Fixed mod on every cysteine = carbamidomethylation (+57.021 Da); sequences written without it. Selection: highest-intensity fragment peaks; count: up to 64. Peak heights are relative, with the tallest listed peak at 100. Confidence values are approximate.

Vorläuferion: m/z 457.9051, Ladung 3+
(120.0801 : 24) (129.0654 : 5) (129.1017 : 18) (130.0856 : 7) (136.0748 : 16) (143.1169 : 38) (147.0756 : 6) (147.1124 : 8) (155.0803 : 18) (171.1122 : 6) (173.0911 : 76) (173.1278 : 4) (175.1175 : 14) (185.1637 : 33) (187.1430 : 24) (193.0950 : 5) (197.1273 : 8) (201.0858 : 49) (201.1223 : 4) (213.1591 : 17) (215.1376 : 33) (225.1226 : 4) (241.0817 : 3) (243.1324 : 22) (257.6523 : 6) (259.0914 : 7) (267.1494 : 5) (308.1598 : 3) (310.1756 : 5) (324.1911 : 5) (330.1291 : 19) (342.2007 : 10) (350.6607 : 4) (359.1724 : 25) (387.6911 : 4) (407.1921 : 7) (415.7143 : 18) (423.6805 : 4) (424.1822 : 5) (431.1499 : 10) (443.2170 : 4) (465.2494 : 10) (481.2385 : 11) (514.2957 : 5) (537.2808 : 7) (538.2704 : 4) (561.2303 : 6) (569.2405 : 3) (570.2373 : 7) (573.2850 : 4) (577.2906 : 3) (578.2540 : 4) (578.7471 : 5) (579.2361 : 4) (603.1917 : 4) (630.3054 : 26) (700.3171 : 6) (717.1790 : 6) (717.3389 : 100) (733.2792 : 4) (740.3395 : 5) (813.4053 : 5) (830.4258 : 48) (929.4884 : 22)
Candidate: AEEIVISGNFHR (almost certain)
PTMs: none | Elemental formula: C60H94N18O19 | Calculated mass: 1370.6943 Da | Bonds covered: 8 of 11 | Protein match: Large ribosomal subunit protein uL13 (rpl-13A, Q27389) | Residues: 39-50 | Species: Caenorhabditis elegans | Precursor neutral mass: 1370.693 Da | Order not shown by the fragments: A1-E2, N9-H11
Assigned peaks:
imm. F: 120.0801
a2+: 173.0911
int IS-CO: 173.1278
y1+: 175.1175
int IV-CO: 185.1637
b2+: 201.0858
int IS: 201.1223
int IV: 213.1591
int EI-CO: 215.1376
int EI-H2O: 225.1226
int EE-H2O: 241.0817
int EI: 243.1324
int EE: 259.0914
int EIV-H2O: 324.1911
b3+: 330.1291
int EIV: 342.2007
y6-NH3++: 350.6607
y6++: 359.1724
y7++: 415.7143
y8++: 465.2494
y4+: 573.2850
y5+: 630.3054
y6-NH3+: 700.3171
y6+: 717.3389
y7+: 830.4258
y8+: 929.4884

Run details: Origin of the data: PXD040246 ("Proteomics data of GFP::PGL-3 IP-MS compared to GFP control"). Species: Caenorhabditis elegans. Enzyme used for proteolysis: trypsin. Run on Orbitrap Exploris 480, fragmented with HCD.